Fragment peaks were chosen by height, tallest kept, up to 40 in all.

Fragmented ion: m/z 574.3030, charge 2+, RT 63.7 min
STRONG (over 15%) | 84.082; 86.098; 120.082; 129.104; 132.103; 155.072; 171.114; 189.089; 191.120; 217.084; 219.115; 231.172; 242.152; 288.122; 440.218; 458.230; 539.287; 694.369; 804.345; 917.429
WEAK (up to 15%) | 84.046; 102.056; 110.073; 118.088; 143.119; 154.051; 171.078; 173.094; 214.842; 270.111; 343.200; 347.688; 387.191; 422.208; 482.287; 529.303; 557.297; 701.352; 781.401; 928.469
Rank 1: SEGDEKSALVL
P(correct): 0.90
PTMs: none | Elemental formula: C48H82N12O20 | Precursor mass error: +12.7 ppm | Cleavages seen: 4 of 10 | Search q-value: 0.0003 | Source protein: Zinc finger protein 292 (ZNF292, O60281) | Order not fixed by the main ion series: S1-E2, G3-A8
Annotated peaks:
immonium E-H2O	84.05
immonium K-NH3	84.08
immonium L/I	86.10
immonium E	102.06
y1	132.10
a2	189.09
b2	217.08
y2	231.17
b8	804.35
b9	917.43

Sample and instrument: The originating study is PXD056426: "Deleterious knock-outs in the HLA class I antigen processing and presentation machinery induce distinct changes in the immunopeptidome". Source species: Homo sapiens. Sample details: strain: HAP1; material: cultured cells; extract: HLA class I immunopeptides (W6/32 immunoprecipitation). Proteolytic digestion was not part of the sample preparation. Fragmentation: HCD; instrument: Q Exactive HF.